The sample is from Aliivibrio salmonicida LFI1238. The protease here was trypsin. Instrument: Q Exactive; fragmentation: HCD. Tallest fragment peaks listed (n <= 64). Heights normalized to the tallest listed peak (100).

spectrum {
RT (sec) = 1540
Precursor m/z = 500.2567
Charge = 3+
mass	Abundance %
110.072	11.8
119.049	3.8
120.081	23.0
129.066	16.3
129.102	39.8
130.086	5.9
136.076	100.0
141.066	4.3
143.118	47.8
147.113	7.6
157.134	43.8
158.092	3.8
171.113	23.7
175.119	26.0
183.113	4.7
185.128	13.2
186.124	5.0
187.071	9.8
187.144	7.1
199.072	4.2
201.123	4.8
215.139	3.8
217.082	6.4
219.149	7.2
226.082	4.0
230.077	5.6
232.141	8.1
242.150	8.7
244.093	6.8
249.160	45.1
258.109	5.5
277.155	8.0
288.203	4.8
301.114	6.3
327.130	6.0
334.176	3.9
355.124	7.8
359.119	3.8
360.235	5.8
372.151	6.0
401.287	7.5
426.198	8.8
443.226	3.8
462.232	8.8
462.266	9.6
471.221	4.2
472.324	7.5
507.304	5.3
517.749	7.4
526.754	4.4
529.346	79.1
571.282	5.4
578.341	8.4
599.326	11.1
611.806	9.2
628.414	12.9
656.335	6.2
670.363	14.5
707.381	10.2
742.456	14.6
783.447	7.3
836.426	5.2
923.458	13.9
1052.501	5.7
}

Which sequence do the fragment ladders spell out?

The precursor's neutral mass is 1497.748 Da, given m/z 500.2567 and charge 3+.

y-ion ladder, read starting at the C-terminus, from H2O plus a proton (19.018):
y1 175.119: +156.101 = R
y2 232.141: +57.022 = G
y3 360.235: +128.094 = K
y4 507.304: +147.069 = F
y5 578.341: +71.037 = A
y6 707.381: +129.040 = E
y7 836.426: +129.045 = E
y8 923.458: +87.032 = S
y9 1052.501: +129.043 = E
Taking the last y ion from MH+ leaves 446.25 = residues not identified by this step

b series from the N-terminal end, starting value H+ (1.007):
b2 277.155: +276.148 = possibly L/I + Y
b3 334.176: +57.021 = G

Across the two ladders, b 334.176 to the complement of y 1052.501: 113.09 = L/I

Combined: [276.148]GLESEEAFKGR. These steps give only the mass of each gap. Mass does not tell L from I, so L stands for either.

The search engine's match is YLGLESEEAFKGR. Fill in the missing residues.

276.148: YL, 276.147 by calculation
Total: 1497.746 Da calculated, 1497.748 Da from the precursor.

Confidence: 0.99
Peaks accounted for:
- 136.076: immonium Y
- 249.160: a2
- 175.119: y1
- 120.081: immonium F
- 923.458: y8
- 707.381: y6
- 611.806: y11²⁺
- 462.232: y8²⁺
- 578.341: y5
- 232.141: y2
- 277.155: b2
- 517.749: y9-H2O²⁺
- 360.235: y3
- 1052.501: y9
- 507.304: y4
- 836.426: y7
- 526.754: y9²⁺
- 334.176: b3
- 158.092: y1-NH3
Likely interfering peptide: AGENVGALLR [z=2] - b2 129.066, b3 258.109, y2 288.203, b4 372.151, y3 401.287, b5 471.221, y4 472.324, y5 529.346, y6 628.414, y7 742.456